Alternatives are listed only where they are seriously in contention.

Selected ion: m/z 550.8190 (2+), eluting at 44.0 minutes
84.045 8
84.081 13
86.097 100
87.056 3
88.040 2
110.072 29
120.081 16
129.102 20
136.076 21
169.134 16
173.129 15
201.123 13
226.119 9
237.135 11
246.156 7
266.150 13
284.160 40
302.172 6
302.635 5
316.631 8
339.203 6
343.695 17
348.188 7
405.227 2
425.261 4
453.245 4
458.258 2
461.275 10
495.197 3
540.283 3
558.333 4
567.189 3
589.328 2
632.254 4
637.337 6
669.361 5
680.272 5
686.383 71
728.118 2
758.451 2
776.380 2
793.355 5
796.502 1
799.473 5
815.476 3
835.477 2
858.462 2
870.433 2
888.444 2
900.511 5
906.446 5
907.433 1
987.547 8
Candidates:
* ISTIPQLNSK (confidence 0.99)
Modified residues: none; Elemental formula: C48H85N13O16; Theoretical neutral mass: 1099.6237 Da; Share of listed intensity explained: 65%; Bond coverage: 7 of 9; From protein: G2/mitotic-specific cyclin-B2 (Ccnb2, P30276); Protein's organism: Mus musculus; Order not fixed by the main ion series: N8-K10
Peak assignments:
84.05 imm. Q-NH3
84.08 imm. K-NH3
86.10 imm. L/I
87.06 imm. N
129.10 y1-H2O
173.13 a2
201.12 b2
226.12 PQ internal
284.16 b3-H2O
302.17 b3
339.20 IPQ internal
343.70 y6²⁺
348.19 y3
453.25 PQLN internal
461.28 y4
589.33 y5
669.36 y6-NH3
686.38 y6
799.47 y7
900.51 y8
987.55 y9

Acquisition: organism=Mus musculus. The sample was digested using trypsin. The instrument was Q Exactive HF-X, and the fragmentation method was HCD.